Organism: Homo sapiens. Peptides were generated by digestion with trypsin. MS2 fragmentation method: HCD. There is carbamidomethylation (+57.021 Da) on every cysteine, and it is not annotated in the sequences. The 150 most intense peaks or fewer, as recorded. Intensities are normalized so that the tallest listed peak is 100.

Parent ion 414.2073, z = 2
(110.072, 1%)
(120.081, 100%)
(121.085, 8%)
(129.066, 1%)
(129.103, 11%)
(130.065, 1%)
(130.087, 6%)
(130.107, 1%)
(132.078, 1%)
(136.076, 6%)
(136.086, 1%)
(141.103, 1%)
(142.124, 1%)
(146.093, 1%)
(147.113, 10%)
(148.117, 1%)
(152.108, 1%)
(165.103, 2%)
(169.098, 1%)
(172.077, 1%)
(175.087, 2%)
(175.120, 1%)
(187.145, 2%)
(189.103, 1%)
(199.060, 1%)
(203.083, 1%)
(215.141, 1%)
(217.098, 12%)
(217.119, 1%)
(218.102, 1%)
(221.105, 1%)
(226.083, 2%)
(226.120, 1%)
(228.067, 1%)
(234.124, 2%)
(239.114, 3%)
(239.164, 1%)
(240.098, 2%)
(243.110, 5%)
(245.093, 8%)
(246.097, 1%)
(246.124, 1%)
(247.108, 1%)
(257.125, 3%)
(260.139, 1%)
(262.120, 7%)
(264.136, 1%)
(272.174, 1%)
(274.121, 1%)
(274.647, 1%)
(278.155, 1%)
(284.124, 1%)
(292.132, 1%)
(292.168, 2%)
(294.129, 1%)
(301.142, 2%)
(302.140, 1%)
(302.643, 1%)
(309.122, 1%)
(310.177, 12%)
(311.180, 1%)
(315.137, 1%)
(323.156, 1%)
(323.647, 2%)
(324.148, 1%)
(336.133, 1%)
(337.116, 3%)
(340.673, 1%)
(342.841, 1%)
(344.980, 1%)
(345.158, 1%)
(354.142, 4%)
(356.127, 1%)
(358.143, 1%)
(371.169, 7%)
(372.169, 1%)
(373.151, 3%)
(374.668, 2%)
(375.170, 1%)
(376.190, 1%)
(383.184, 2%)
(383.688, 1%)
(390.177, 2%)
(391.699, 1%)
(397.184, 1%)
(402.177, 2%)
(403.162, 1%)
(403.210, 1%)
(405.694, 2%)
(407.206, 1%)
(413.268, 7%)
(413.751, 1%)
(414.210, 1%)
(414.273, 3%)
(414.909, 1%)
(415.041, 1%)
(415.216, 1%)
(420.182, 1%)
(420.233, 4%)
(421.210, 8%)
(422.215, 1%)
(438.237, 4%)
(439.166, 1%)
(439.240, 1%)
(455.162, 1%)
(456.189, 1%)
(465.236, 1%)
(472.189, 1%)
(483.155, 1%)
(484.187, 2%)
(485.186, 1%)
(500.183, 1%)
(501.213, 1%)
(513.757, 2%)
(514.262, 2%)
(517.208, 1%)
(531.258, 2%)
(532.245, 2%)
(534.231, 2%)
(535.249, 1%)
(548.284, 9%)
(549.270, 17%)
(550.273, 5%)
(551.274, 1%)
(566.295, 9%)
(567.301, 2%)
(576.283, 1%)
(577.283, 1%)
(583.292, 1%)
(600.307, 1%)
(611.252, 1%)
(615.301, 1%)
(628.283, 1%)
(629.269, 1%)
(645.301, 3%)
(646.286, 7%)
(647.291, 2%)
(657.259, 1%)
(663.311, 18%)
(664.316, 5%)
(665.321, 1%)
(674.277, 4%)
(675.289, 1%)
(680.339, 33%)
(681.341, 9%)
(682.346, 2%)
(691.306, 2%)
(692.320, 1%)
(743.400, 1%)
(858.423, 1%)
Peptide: FNQQYK (confident, 99%)
PTMs: none; Formula: C38H54N10O11; Precursor mass error: +3.3 ppm; Share of listed intensity explained: 70%; From protein: Transforming growth factor beta activator LRRC32 (LRRC32, Q14392); Measured neutral mass: 826.400 Da; Residues the ladder does not order: none
Peak labels:
- y(1), 147.11
- y(2), 310.18
- y(3), 438.24
- y(4), 566.30
- y(5), 680.34
- y(5)^2, 340.67
- b(2), 262.12
- b(3), 390.18
- y(1)-H2O, 129.10
- y(1)-NH3, 130.09
- y(2)-H2O, 292.17
- y(3)-NH3, 421.21
- y(4)-H2O, 548.28
- y(4)-NH3, 549.27
- y(5)-NH3, 663.31
- b(2)-NH3, 245.09
- b(3)-NH3, 373.15
- b(4)-NH3, 501.21
- a(2), 234.12
- prec-NH3^2, 405.69
- prec^2, 414.21
- internal NQ, 243.11
- internal QQ, 257.13
- internal QY-CO, 264.14
- internal QY, 292.13
- internal NQQ, 371.17
- internal NQQY, 534.23
- imm F, 120.08
- imm Y, 136.08
- imm F 13C, 121.09
- y(1)-H2O 13C, 130.11
- y(1) 13C, 148.12
- b(2)-NH3 13C, 246.10
- y(2) 13C, 311.18
- internal NQQ 13C, 372.17
- y(3)-NH3 13C, 422.22
- y(3) 13C, 439.24
- y(4)-NH3 13C, 550.27
- y(4)-NH3 13C2, 551.27
- y(4) 13C, 567.30
- y(5)-NH3 13C, 664.32
- y(5)-NH3 13C2, 665.32
- y(5) 13C, 681.34
- y(5) 13C2, 682.35